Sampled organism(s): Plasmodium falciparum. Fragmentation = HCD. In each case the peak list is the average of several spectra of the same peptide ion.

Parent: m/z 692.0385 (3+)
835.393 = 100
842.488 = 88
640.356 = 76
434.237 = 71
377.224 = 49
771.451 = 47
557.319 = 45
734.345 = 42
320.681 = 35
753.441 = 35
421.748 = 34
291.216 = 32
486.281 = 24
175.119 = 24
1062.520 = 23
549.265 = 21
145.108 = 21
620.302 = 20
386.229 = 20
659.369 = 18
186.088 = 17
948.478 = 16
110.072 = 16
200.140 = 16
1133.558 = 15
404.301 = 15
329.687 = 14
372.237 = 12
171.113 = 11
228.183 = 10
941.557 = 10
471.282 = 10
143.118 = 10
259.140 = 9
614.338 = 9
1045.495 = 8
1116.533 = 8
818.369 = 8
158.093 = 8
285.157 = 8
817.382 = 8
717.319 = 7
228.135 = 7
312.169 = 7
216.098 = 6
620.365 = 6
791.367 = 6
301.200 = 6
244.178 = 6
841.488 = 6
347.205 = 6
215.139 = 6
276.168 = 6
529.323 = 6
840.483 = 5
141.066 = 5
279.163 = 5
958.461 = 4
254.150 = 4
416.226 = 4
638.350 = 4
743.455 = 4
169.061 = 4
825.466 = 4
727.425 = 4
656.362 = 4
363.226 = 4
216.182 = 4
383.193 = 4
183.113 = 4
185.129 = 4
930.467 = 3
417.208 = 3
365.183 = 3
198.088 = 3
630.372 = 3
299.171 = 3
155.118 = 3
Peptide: [iTRAQ4plex]-VQNATLAVANITNADSATR
Conf.: 99%
Molecular formula: C83[13C]3H148N27[15N]O31 | Explained intensity: 71% | Cleavages seen: 17 of 18 | Stretches of unproven order: T5-L6
Peak assignments:
143.12 → internal AV-CO
145.11 → cleaved tag
158.09 → y1-NH3
171.11 → internal AV
175.12 → y1
185.13 → internal LA
186.09 → internal NA
198.09 → internal TN-H2O
200.14 → internal NI-CO
215.14 → internal TL
216.10 → internal TN
216.18 → a1
228.14 → internal NI
244.18 → b1
259.14 → y2-NH3
276.17 → y2
285.16 → internal VAN
299.17 → internal ANI
347.21 → y3
372.24 → b2
416.23 → y4-H2O
417.21 → y4-NH3
434.24 → y4
486.28 → b3
529.32 → a4
549.27 → y5
557.32 → b4
620.30 → y6
640.36 → b5-H2O
717.32 → y7-NH3
734.35 → y7
743.46 → a6
753.44 → b6-H2O
771.45 → b6
817.38 → y8-H2O
818.37 → y8-NH3
825.47 → b7-NH3
835.39 → y8
842.49 → b7
930.47 → y9-H2O
941.56 → b8
948.48 → y9
1045.50 → y10-NH3
1062.52 → y10
1116.53 → y11-NH3
1133.56 → y11